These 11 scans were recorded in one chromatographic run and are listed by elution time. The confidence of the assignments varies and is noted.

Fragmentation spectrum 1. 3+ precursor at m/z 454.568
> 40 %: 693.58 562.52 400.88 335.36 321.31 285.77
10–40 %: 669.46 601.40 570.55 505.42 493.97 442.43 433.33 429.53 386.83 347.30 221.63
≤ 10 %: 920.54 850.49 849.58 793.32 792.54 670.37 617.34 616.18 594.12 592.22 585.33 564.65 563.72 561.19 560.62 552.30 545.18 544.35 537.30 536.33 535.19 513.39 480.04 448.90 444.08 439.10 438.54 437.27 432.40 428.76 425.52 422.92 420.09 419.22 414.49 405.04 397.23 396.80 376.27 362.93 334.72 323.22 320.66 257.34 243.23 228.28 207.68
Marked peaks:
376.27: y3 +SNR
505.42: y4 +E
562.52: y5 +G
693.58: y6 +M
347.30: y6++
792.54: y7 +V
849.58: y8 +G
920.54: y9 +A
442.43: b1 +(+304.21)-H
221.63: b1++
513.39: b2 +A
257.34: b2++
570.55: b3 +G
285.77: b3++
669.46: b4 +V
335.36: b4++
400.88: b5++ +M
429.53: b6++ +G
493.97: b7++ +E
414.49: a1
448.90: prec-H2O+++
670.37: b4 iso1
850.49: y8 iso1
Assignment: (+304.21)-HAGVMGESNR 99%
Modified residues: a TMTpro tag on the N-terminus
Chemical formula: C49[13C]7H93N17[15N]2O18S
Calculated mass: 1360.6842 Da
Explained intensity: 73%
Termini: one end was not made by the enzyme

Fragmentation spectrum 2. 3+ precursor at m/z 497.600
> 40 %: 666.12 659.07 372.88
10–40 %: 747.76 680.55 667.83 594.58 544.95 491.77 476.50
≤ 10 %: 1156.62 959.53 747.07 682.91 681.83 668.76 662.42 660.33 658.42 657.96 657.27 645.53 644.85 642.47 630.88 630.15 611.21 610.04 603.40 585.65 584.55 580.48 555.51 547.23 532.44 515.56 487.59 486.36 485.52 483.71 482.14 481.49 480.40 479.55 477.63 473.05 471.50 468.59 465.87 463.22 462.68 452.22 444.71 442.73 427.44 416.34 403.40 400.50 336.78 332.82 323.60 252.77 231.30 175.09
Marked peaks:
175.09: y1 +R
403.40: y3 +VE
603.40: y5 +AE
660.33: y6 +G
747.76: y7 +S
231.30: b1++ +(+304.21)-R
372.88: b4++ +APD
416.34: b5++ +S
544.95: b8++ +GAE
594.58: b9++ +V
659.07: b10++ +E
471.50: b7-H2O++ or y9-H2O++
491.77: prec-H2O+++
Assignment: (+304.21)-RAPDSGAEVER 99%
Modified residues: a TMTpro tag on the N-terminus
Chemical formula: C55[13C]7H104N18[15N]2O22
Calculated mass: 1489.7810 Da
Explained intensity: 44%
Termini: one end was not made by the enzyme

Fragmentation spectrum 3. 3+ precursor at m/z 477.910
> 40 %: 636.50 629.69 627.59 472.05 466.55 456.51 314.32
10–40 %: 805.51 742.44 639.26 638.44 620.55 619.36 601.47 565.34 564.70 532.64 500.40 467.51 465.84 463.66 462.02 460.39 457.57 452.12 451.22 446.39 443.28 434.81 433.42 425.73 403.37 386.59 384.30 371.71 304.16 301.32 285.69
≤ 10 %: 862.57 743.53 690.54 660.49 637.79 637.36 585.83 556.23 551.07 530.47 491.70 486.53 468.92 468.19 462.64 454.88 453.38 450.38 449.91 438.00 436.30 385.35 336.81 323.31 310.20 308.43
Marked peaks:
304.16: y2 +ER
433.42: y3 +E
627.59: y5 +GH
314.32: y5++
742.44: y6 +N(+0.98)
371.71: y6++
532.64: b2 +(+304.21)-LN
619.36: b3 +S
690.54: b4 +A
805.51: b5 +N(+0.98)
403.37: b5++
862.57: b6 +G
500.40: b7++ +H
629.69: b9++ +EE
601.47: b3-H2O
472.05: prec-H2O+++
620.55: b3 iso1
743.53: y6 iso1
Assignment: (+304.21)-LNSAN(+0.98)GHEER 99%
Modified residues: a TMTpro tag on the N-terminus and deamidation on N5
Chemical formula: C52[13C]7H95N17[15N]2O22
Calculated mass: 1430.7075 Da
Explained intensity: 39%

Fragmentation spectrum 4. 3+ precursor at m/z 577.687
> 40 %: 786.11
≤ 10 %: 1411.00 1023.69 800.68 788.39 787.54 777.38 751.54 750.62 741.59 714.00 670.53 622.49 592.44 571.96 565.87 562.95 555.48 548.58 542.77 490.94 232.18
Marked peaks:
548.58: y2 +PK(+304.21)
490.94: y3++ +K(+304.21)
622.49: b3 +(+304.21)-STE
592.44: b5++ +EK(+304.21)
Assignment: (+304.21)-STEEK(+304.21)PK(+304.21) 85%
Modified residues: a TMTpro tag on the N-terminus, a TMTpro tag on K5 and a TMTpro tag on K7
Chemical formula: C58[13C]21H134N12[15N]6O23
Calculated mass: 1730.0396 Da
Explained intensity: 9%
Termini: one end was not made by the enzyme

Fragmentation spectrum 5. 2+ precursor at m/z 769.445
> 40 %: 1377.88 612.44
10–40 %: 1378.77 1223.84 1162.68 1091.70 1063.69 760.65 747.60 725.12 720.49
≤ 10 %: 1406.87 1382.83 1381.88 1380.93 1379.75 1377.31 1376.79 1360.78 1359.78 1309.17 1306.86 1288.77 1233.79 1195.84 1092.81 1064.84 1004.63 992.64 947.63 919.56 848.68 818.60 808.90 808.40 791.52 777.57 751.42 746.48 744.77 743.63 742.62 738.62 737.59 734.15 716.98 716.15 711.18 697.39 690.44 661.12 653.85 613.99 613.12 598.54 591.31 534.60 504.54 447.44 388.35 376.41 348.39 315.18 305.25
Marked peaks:
315.18: y3 +PQA
747.60: y4 +K(+304.21)
818.60: y5 +A
947.63: y6 +E
1004.63: y7 +G
1091.70: y8 +S
1162.68: y9 +A
376.41: b1 +(+304.21)-A
447.44: b2 +A
591.31: b4 +SG
720.49: b5 +E
791.52: b6 +A
1223.84: b7 +K(+304.21)
612.44: b7++
725.12: b9++ +PQ
348.39: a1
1195.84: a7
760.65: prec-H2O++
1092.81: y8 iso1
Assignment: (+304.21)-AASGEAK(+304.21)PQA 99%
Modified residues: a TMTpro tag on the N-terminus and a TMTpro tag on K7
Chemical formula: C54[13C]14H114N14[15N]4O21
Calculated mass: 1536.8757 Da
Explained intensity: 54%
Termini: one end was not made by the enzyme

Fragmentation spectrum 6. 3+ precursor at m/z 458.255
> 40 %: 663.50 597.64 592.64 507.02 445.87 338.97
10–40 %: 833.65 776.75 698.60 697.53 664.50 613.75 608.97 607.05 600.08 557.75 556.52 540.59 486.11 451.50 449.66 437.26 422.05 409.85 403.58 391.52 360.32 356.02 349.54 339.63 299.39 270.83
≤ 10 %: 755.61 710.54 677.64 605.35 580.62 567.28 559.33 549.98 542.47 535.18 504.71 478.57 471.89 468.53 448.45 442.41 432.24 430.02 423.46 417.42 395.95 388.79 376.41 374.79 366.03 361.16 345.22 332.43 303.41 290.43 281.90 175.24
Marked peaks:
175.24: y1 +R
290.43: y2 +D
403.58: y3 +L
540.59: y4 +H
597.64: y5 +G
299.39: y5++
710.54: y6 +I
356.02: y6++
391.52: y7++ +A
376.41: b1 +(+304.21)-A
592.64: b3 +TD
663.50: b4 +A
776.75: b5 +I
833.65: b6 +G
486.11: b7++ +H
542.47: b8++ +L
600.08: b9++ +D
664.50: b4 iso1
Assignment: (+304.21)-ATDAIGHLDR 99%
Modified residues: a TMTpro tag on the N-terminus
Chemical formula: C52[13C]7H98N16[15N]2O19
Calculated mass: 1371.7431 Da
Explained intensity: 40%
Termini: one end was not made by the enzyme

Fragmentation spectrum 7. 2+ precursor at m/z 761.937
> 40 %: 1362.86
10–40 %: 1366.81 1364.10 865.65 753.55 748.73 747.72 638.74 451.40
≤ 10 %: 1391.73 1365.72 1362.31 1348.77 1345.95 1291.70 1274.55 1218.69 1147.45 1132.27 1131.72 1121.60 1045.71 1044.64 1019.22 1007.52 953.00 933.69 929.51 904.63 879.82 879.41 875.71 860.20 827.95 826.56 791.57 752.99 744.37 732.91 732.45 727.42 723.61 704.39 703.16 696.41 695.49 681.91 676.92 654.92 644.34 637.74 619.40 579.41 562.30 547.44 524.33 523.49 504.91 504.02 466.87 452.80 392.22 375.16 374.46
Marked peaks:
644.34: y5
791.57: y6 +F
904.63: y7 +I
1131.72: y9 +LN
392.22: b1 +(+304.21)-S
619.40: b3 +LN
732.45: b4 +I
879.82: b5 +F
1121.60: b7 +QN
1348.77: b9 +LN
Assignment: (+304.21)-SLNIFQNLNR 90%
Modified residues: a TMTpro tag on the N-terminus
Chemical formula: C61[13C]7H112N18[15N]2O19
Calculated mass: 1521.8588 Da
Explained intensity: 13%
Termini: one end was not made by the enzyme

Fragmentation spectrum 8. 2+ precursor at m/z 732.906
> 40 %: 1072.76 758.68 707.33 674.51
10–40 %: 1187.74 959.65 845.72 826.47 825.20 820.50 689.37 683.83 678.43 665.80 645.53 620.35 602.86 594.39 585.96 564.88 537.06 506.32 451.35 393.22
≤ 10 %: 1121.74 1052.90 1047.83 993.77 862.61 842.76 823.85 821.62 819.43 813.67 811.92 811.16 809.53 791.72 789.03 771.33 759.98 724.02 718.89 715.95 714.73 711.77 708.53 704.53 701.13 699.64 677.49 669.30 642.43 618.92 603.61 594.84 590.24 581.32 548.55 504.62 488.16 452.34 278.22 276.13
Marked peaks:
278.22: y2 +C(+57.02)V
393.22: y3 +D
506.32: y4 +L
620.35: y5 +N
707.33: y6 +S
820.50: y7 +I
645.53: b3 +(+304.21)-LNI
758.68: b4 +I
845.72: b5 +S
959.65: b6 +N
1072.76: b7 +L
1187.74: b8 +D
689.37: y6-H2O
724.02: prec-H2O++
821.62: y7 iso1
Assignment: (+304.21)-LNIISNLDC(+57.02)V 99%
Modified residues: a TMTpro tag on the N-terminus and carbamidomethylation on C9
Chemical formula: C57[13C]7H110N14[15N]2O20S
Calculated mass: 1463.7979 Da
Explained intensity: 44%
Termini: one end was not made by the enzyme

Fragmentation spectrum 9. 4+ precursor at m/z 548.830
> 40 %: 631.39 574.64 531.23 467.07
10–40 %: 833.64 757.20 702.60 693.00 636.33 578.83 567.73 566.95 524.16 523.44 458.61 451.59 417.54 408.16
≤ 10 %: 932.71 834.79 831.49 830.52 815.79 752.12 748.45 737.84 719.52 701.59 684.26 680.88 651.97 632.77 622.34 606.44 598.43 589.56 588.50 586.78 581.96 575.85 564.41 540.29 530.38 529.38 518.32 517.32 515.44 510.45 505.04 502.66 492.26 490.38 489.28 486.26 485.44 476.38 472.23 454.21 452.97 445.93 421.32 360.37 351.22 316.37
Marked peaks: no ion series assigned
Assignment: no confident match

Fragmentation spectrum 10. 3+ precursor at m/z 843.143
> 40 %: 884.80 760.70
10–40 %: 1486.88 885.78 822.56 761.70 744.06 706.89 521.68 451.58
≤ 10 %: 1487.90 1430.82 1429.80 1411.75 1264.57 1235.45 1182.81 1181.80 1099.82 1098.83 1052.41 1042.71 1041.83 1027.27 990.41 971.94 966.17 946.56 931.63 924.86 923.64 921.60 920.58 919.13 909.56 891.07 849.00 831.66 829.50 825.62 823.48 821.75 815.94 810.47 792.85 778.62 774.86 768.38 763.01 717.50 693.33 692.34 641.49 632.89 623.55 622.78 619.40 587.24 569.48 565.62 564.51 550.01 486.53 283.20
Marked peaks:
451.58: y1 +K(+304.21)
564.51: y2 +I
760.70: y4 +PV
831.66: y5 +A
1041.83: y7 +PL
521.68: y7++
1098.83: y8 +G
550.01: y8++
623.55: y9++ +F
990.41: y15++
822.56: b4
923.64: b5 +T
1181.80: b7 +EE
1429.80: b9 +TF
1486.88: b10 +G
744.06: b10++
884.80: b13++ +PLA
632.89: b8-H2O++
761.70: y4 iso1
823.48: b4 iso1
1042.71: y7 iso1
1182.81: b7 iso1
1487.90: b10 iso1
Assignment: (+304.21)-MLC(+57.02)ITEETFGPLAPVIK(+304.21) 99%
Modified residues: a TMTpro tag on the N-terminus, carbamidomethylation on C3 and a TMTpro tag on K17
Chemical formula: C103[13C]14H193N21[15N]4O31S2
Calculated mass: 2526.4087 Da
Explained intensity: 67%
Termini: one end was not made by the enzyme

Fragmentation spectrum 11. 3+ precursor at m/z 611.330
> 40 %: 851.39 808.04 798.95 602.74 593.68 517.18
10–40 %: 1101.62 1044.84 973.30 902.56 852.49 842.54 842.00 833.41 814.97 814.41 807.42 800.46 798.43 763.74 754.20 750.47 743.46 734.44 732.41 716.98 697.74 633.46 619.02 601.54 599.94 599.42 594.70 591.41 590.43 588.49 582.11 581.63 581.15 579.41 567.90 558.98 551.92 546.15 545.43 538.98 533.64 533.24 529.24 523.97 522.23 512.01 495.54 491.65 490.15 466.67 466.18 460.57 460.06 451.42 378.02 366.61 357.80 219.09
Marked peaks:
219.09: y2 +SL
800.46: y7
732.41: b4
517.18: b7++ +QAT
590.43: b8++ +F
619.02: b9++ +G
807.42: b12++ +TFE
851.39: b13++ +S
798.43: b12-H2O++
Assignment: (+304.21)-VQSLQATFGTFESL 75%

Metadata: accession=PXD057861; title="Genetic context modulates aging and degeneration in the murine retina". Derived from Mus musculus. Protease used: trypsin. MS2 spectra: CID, acquired on Orbitrap Eclipse. MS2 resolution: low (0.5 m/z tolerance).